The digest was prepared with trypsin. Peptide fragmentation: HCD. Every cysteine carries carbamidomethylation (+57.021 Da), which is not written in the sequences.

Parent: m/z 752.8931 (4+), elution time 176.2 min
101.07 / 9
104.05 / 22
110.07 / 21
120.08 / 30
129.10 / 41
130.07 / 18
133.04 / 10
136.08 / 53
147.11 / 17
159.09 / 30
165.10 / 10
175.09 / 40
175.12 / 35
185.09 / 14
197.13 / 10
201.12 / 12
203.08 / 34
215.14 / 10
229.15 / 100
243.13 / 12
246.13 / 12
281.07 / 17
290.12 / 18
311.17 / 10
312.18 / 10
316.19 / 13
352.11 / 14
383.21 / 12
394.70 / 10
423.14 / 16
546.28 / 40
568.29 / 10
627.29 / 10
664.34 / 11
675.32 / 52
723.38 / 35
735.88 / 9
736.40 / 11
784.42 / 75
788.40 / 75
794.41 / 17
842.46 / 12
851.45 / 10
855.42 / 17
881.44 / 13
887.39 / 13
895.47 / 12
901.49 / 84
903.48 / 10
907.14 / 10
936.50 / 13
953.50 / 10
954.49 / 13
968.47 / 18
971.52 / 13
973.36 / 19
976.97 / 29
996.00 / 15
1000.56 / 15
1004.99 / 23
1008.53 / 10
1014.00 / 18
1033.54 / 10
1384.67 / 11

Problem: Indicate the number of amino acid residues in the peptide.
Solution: Its length is 27 residues.

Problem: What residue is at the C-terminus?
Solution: R (arginine).

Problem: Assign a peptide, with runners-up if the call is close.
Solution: MASPVNVKEEVKEPPGTNTVILEYAHR [very high, 99%]

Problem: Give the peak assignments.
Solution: y1 +R = 175.12; y2 +H = 312.18; y3 +A = 383.21; y4 +Y = 546.28; y5 +E = 675.32; y6 +L = 788.40; y6²⁺ = 394.70; y7 +I = 901.49; y8 +V = 1000.56; y13²⁺ = 735.88; y14²⁺ +P = 784.42; y24³⁺ = 907.14; b2 +MA = 203.08; b3 +S = 290.12; b19²⁺ = 1004.99; b19-H2O²⁺ = 996.00; a2 = 175.09; internal SP = 185.09; internal PV = 197.13; internal TV = 201.12; internal LE-CO = 215.14; internal LE = 243.13; internal PVN = 311.17; Imm-M = 104.05; Imm-H = 110.07; Imm-Y = 136.08

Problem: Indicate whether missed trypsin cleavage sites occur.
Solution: Cleavage was missed after K8 and K12, for a total of 2.

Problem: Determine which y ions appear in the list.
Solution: y1, y2, y3, y4, y5, y6, y7, y8, y13, y14 and y24.